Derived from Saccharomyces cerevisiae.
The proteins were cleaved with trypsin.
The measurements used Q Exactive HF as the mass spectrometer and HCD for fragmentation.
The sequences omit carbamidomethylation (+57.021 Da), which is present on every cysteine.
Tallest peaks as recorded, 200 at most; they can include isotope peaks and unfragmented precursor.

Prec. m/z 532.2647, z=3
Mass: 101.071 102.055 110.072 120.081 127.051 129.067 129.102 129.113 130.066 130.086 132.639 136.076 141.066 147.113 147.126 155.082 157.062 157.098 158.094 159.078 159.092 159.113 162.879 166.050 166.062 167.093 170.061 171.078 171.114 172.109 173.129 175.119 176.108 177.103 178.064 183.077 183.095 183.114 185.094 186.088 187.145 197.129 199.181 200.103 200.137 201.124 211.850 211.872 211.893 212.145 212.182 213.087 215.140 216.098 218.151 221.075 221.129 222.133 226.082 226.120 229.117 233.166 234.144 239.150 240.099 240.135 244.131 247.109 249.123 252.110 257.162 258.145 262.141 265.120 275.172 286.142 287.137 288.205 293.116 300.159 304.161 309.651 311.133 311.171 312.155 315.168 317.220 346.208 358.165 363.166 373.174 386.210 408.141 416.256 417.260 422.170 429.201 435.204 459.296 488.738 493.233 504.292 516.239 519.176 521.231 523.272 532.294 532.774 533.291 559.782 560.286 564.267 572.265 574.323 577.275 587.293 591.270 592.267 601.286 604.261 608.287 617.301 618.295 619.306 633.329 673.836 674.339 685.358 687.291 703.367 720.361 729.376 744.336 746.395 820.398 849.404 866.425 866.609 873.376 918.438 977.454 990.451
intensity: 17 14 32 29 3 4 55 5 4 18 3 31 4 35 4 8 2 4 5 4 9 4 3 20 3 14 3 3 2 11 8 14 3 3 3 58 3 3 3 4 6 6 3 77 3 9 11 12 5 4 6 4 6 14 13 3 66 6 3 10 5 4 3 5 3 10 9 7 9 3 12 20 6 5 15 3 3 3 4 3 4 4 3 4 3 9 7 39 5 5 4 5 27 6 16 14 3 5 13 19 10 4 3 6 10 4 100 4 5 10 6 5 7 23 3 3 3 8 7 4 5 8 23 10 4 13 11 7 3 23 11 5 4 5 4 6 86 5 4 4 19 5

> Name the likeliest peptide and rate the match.
#1 TFLDKEDKPVCDK	secure

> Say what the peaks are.
102.055	immonium E
120.081	immonium F
129.102	y1-H2O
130.086	y1-NH3
147.113	y1
221.129	a2
222.133	a2 M+1
244.131	y2-H2O
249.123	b2
262.141	y2
309.651	y5++
373.174	int. DKE
422.170	y3
559.782	y9++
560.286	y9++ M+1
608.287	y10-H2O++
617.301	y10++
618.295	y5
673.836	y11++
674.339	y11++ M+1
746.395	y6
849.404	b7
990.451	y8

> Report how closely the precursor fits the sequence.
Theory gives m/z 532.2642; the error is then +0.9 ppm.